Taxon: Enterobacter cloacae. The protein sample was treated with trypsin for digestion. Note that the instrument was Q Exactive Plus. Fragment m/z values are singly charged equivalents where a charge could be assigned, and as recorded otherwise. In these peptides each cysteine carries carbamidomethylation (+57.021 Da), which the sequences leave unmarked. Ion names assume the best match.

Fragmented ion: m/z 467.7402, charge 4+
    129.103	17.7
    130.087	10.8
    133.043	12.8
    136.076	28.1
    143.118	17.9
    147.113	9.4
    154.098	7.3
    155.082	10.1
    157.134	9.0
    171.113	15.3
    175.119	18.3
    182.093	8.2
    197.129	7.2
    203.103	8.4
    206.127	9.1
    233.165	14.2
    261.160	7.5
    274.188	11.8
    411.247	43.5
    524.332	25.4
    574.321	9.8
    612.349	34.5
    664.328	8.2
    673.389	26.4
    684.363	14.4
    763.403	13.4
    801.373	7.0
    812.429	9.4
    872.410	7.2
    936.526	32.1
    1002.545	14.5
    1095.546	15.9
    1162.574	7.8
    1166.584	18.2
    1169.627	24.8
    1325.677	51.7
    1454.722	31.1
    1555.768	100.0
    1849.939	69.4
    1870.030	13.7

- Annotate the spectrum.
  133.043 imm C(cam), 175.119 y1, 182.093 b2-H2O, 206.127 y3++, 274.188 y2, 411.247 y3, 524.332 y4, 684.363 y5, 812.429 y7, 1095.546 b10-H2O, 1166.584 b11-H2O, 1325.677 y11, 1454.722 y12, 1555.768 y13

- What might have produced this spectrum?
  QAITELREDGACIHVR, probability 0.99

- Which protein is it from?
  Probable lipid kinase YegS-like (yegS, A0A7H8UEZ8), residues 23 to 38.

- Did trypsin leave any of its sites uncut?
  1 skipped, after R7.